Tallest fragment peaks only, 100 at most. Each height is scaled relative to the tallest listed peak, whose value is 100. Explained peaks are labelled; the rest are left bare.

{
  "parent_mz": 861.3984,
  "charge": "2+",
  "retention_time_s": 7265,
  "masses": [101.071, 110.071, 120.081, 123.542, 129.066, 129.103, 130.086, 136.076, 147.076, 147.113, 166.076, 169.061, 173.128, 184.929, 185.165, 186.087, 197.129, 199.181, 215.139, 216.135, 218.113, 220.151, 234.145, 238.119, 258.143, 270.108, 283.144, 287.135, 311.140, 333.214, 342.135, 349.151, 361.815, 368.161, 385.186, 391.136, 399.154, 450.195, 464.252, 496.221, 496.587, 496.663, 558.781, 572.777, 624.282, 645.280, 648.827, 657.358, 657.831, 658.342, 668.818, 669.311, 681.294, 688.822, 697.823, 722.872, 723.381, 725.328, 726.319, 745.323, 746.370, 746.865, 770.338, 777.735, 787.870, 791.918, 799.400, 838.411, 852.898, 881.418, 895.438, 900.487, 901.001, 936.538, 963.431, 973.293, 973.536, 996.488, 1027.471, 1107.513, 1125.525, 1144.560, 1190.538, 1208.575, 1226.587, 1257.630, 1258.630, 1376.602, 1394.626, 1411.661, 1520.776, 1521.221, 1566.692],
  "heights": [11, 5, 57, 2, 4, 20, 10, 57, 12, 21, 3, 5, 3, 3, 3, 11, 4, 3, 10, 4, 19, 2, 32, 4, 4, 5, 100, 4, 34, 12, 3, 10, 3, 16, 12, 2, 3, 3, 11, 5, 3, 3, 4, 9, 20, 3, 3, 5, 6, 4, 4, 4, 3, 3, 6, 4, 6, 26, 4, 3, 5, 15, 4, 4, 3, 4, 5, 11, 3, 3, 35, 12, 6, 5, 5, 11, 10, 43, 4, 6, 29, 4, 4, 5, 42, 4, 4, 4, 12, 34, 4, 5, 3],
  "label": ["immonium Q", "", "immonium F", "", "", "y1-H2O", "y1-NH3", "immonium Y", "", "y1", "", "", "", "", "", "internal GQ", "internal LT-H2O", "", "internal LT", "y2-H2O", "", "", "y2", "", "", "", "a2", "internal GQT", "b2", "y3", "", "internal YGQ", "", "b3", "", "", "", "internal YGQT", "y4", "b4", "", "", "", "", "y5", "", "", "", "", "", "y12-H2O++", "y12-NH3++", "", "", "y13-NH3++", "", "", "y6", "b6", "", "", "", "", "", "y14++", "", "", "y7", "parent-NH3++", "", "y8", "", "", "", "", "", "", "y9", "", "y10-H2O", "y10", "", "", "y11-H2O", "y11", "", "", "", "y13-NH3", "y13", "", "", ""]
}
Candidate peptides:
#1 FYGQTETGLTC[+57.0215]MVSK - 0.99
Calculated monoisotopic mass: 1720.7800 Da; Matched intensity: 72%; Backbone bonds with an ion: 14 of 14; From protein: Acyl-coenzyme A synthetase ACSM2B, mitochondrial (ACSM2B, Q68CK6); Organism: Homo sapiens

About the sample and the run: The sample was taken from Homo sapiens. Fragmentation technique: HCD.